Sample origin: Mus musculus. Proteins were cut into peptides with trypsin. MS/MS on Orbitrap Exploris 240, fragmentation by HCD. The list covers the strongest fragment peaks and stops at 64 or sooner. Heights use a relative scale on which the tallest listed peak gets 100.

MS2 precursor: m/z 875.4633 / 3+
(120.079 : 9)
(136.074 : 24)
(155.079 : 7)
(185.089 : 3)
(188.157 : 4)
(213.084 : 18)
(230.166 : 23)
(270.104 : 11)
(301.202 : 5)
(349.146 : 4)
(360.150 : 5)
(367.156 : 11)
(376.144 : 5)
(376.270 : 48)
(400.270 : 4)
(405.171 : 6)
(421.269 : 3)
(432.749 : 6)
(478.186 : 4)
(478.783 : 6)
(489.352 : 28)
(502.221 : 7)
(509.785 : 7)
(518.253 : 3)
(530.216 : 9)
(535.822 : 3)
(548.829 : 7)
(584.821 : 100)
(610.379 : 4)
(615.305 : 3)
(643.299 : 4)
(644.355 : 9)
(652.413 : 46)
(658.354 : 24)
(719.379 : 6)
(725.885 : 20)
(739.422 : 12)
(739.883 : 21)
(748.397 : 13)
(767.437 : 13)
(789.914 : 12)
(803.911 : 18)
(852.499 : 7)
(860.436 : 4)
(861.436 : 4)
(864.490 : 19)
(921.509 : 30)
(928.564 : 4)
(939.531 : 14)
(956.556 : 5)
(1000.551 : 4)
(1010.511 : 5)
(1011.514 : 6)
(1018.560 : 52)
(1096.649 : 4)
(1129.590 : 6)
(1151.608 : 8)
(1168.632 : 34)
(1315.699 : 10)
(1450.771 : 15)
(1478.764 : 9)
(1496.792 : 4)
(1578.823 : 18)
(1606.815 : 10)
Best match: (+229.16)-AVARELSPDFYQPGPDYIK(+229.16)
Est. probability: 99%
Formula: C116[13C]8H188N26[15N]2O34
Theoretical neutral mass: 2623.4052 Da
Precursor mass error: -14.1 ppm
Matched intensity: 84%
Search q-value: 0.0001
Taxon: Mus musculus
Neutral mass: 2623.368 Da
Interpreted peaks:
* 584.82 = b9²⁺
* 1018.56 = y7
* 376.27 = y1
* 652.41 = y3
* 1168.63 = b9
* 921.51 = y6
* 489.35 = y2
* 658.35 = b10²⁺
* 136.07 = Y immonium
* 230.17 = intact tag
* 739.88 = b11²⁺
* 864.49 = y5
* 803.91 = b12²⁺
* 1578.82 = a12
* 213.08 = internal-PD
* 1450.77 = a11
* 939.53 = b7-NH3
* 767.44 = y4
* 739.42 = b5-NH3
* 270.10 = internal-GPD
* 367.16 = internal-PGPD
* 1315.70 = b10
* 1606.82 = b12
* 120.08 = F immonium
* 1478.76 = b11
* 530.22 = internal-PGPDY
* 1151.61 = b9-NH3
* 509.79 = y7²⁺
* 852.50 = b6-NH3
* 155.08 = internal-PG
* 1129.59 = y8-NH3
* 478.78 = b7²⁺
* 432.75 = y5²⁺
* 301.20 = b1
* 376.14 = internal-PDY
* 956.56 = b7
* 360.15 = internal-PDF
* 643.30 = internal-PGPDYI
* 928.56 = a7
* 400.27 = b2
* 610.38 = b4-NH3
* 1000.55 = y7-H2O
* 185.09 = internal-SP